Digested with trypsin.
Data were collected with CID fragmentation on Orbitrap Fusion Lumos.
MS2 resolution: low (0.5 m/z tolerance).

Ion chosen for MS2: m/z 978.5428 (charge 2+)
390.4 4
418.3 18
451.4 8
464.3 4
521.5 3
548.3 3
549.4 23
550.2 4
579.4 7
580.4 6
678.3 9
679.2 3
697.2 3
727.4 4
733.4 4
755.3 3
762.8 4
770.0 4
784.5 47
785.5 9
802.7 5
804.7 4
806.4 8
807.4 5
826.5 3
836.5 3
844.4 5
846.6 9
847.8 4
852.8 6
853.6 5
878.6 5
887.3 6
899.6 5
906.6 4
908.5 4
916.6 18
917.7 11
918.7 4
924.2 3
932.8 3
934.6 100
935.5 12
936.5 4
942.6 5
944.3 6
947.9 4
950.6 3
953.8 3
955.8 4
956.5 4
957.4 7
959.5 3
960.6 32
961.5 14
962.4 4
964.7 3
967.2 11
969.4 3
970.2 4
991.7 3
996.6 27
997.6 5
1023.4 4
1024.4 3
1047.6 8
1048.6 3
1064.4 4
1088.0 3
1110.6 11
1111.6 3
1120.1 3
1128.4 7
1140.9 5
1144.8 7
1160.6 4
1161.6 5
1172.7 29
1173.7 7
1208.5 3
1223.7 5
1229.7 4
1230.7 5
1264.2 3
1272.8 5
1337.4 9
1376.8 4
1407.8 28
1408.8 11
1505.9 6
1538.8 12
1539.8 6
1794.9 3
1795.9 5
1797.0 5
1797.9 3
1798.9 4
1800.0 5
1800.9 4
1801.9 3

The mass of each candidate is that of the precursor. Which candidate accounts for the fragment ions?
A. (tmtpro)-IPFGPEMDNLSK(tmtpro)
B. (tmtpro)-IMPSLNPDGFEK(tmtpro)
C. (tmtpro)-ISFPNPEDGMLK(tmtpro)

B.

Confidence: confident, 99%
Ion assignments: 451.4 -> y1 | 580.4 -> y2 | 727.4 -> y3 | 784.5 -> y4 | 899.6 -> y5 | 996.6 -> y6 | 1110.6 -> y7 | 1223.7 -> y8 | 1407.8 -> y10 | 1538.8 -> y11 | 770.0 -> y11²⁺ | 418.3 -> b1 | 549.4 -> b2 | 733.4 -> b4 | 846.6 -> b5 | 960.6 -> b6 | 1172.7 -> b8 | 1229.7 -> b9 | 1376.8 -> b10 | 1505.9 -> b11 | 942.6 -> b6-H2O | 390.4 -> a1 | 521.5 -> a2 | 550.2 -> b2 M+1 | 785.5 -> y4 M+1 | 847.8 -> b5 M+1 | 961.5 -> b6 M+1 | 997.6 -> y6 M+1 | 1111.6 -> y7 M+1 | 1173.7 -> b8 M+1 | 1408.8 -> y10 M+1 | 1539.8 -> y11 M+1